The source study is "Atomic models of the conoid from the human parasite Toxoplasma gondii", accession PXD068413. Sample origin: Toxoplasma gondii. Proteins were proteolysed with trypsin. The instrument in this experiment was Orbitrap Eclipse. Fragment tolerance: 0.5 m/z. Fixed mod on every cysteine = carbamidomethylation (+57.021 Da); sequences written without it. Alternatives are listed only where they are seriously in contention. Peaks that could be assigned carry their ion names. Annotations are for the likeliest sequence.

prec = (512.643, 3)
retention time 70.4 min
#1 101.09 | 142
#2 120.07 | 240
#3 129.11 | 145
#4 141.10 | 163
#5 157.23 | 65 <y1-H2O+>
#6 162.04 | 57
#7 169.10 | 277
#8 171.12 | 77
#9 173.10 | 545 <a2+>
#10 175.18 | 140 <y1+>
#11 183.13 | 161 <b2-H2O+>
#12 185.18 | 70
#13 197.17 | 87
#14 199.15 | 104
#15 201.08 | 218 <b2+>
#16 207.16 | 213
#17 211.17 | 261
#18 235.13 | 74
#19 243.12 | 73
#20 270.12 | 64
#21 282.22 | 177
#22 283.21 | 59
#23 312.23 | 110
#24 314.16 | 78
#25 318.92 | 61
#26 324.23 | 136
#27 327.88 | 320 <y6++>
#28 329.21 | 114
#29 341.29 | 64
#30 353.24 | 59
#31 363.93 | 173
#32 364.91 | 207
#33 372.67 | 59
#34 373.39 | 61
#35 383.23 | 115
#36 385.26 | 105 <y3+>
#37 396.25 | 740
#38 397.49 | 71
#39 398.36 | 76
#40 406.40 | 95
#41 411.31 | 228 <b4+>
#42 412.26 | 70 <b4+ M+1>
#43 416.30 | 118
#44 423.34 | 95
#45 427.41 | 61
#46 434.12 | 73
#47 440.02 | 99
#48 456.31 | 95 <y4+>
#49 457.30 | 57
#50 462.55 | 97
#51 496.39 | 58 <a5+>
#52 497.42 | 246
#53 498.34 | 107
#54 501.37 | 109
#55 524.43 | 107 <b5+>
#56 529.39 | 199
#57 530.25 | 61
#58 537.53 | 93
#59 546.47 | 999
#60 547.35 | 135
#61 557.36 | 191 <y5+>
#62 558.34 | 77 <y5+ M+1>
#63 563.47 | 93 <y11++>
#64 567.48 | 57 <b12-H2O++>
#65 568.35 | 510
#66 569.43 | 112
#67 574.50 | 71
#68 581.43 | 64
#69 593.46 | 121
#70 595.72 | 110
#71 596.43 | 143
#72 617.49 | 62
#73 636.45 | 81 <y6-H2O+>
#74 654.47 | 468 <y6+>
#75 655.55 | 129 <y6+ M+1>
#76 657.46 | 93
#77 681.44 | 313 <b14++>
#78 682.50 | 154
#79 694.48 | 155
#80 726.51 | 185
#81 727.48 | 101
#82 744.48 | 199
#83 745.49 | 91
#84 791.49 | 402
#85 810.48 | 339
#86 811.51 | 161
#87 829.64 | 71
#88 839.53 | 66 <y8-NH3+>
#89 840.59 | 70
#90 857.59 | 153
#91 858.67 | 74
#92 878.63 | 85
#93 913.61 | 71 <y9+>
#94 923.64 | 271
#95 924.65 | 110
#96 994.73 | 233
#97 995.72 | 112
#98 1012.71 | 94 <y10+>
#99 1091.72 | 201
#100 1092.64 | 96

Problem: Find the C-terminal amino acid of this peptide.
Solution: Arginine, R.

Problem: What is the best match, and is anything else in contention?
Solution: TVPIIVGTTPTAPLR
Confidence: 99%

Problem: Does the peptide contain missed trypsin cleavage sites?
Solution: The peptide contains none.

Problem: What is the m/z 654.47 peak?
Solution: m/z 654.47 = y6+; the last 6 residues (PTAPLR), charge 1+.